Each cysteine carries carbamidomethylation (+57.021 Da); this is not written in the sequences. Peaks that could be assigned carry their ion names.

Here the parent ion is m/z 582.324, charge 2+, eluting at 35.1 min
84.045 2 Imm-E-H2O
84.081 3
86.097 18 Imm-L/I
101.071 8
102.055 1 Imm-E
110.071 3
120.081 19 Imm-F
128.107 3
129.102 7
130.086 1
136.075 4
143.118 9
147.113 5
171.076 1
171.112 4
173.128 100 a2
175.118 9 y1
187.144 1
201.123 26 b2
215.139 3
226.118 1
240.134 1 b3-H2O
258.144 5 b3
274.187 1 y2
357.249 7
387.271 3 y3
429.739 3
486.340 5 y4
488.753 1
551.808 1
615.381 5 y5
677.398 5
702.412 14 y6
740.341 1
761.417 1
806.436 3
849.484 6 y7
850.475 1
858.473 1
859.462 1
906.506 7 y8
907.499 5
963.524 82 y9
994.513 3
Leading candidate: TVGGFSEVLVR (prob. 99%)
PTMs: none
Neutral mass: 1162.633 Da

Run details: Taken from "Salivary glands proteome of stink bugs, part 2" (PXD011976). The analysed material came from Nezara viridula. Sample details: material: salivary glands; sex and stage: mature female; extract: soluble protein extract, trypsin digest. The proteins had been digested by trypsin. Instrument: Q Exactive Plus.